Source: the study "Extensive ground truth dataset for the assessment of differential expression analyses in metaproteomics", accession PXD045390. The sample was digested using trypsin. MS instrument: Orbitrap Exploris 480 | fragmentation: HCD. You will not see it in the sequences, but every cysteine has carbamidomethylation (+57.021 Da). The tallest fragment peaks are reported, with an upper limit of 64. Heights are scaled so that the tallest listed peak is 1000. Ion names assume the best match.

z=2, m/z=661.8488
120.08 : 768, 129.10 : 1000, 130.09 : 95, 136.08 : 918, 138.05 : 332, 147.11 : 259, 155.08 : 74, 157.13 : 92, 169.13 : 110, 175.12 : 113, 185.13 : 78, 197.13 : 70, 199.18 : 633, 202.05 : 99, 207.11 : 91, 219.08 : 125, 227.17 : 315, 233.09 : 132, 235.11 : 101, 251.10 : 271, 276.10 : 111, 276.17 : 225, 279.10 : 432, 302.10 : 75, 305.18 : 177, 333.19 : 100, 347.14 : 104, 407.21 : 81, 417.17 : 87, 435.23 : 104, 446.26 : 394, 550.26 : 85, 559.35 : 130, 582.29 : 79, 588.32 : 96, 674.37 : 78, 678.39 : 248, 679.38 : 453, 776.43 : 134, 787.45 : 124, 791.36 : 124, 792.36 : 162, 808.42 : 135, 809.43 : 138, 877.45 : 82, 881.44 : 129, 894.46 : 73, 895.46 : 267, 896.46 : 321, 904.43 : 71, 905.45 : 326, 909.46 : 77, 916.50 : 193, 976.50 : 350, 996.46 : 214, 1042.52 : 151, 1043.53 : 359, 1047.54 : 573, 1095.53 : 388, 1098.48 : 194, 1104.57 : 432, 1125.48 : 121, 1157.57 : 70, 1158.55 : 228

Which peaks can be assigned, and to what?
120.08,immonium F
129.10,y1-H2O
130.09,y1-NH3
147.11,y1
276.17,b2
407.21,b3
446.26,y4
559.35,y5
588.32,y10++
674.37,y6
787.45,y7
877.45,b7
916.50,y8
1047.54,y9

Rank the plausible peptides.
- FKMELDIPTTK, probability 90%

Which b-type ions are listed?
b2, b3 and b7.

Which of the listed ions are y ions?
y1, y4, y5, y6, y7, y8, y9 and y10.

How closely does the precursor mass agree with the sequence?
The calculated m/z is 661.8549, so the error is -9.2 ppm.